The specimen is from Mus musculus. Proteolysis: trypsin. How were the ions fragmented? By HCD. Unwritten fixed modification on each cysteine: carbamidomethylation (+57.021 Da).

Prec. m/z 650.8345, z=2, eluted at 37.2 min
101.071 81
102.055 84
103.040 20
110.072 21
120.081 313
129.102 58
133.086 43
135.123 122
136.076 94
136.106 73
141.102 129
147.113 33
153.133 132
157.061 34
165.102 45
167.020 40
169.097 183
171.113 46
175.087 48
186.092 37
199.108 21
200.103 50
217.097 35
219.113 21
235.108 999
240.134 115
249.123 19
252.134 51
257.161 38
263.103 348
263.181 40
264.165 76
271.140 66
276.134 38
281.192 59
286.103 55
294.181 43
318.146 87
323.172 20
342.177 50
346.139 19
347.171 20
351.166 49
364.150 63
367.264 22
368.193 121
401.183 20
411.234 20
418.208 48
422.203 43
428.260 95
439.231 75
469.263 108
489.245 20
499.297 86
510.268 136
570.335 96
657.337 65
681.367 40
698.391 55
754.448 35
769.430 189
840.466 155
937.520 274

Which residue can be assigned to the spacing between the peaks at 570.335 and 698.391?
For a gap of 128.056, the match is glutamine (Q), with residue mass 128.059.

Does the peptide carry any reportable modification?
Yes. Present: a heavy SILAC label on K12.

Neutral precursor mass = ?
Neutral mass: 1299.654 Da; formula: (m/z − 1.00728) × 2.

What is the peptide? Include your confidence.
DFTPAAQAAFQK(+6)
Match confidence: 99%
Close rivals: n/a

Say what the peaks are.
153.13 is y1 +K(+6), 281.19 is y2 +Q, 428.26 is y3 +F, 499.30 is y4 +A, 570.34 is y5 +A, 698.39 is y6 +Q, 769.43 is y7 +A, 840.47 is y8 +A, 937.52 is y9 +P, 469.26 is y9²⁺, 263.10 is b2 +DF, 364.15 is b3 +T, 135.12 is y1-H2O, 136.11 is y1-NH3, 263.18 is y2-H2O, 264.17 is y2-NH3, 411.23 is y3-NH3, 681.37 is y6-NH3, 346.14 is b3-H2O, 235.11 is a2, 141.10 is internal PA-CO, 169.10 is internal PA, 171.11 is internal TP-CO, 199.11 is internal TP, 200.10 is internal AQ, 219.11 is internal AF, 240.13 is internal PAA, 249.12 is internal FT, 271.14 is internal AAQ, 276.13 is internal FQ, 342.18 is internal AAQA, 347.17 is internal AFQ, 368.19 is internal PAAQ, 418.21 is internal QAAF, 439.23 is internal PAAQA, 510.27 is internal PAAQAA, 101.07 is Q immonium, 120.08 is F immonium

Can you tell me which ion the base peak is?
The peak at m/z 235.108 is a2: the first 2 residues (DF), charge 1+, minus CO.

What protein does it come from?
Hemoglobin subunit beta-2 (Hbb-b2, P02089), residues 122 to 133; it is shared, with other genes numbering 5.

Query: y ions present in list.
y1, y2, y3, y4, y5, y6, y7, y8 and y9.

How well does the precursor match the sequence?
The computed m/z is 650.8350; the error is therefore -0.8 ppm.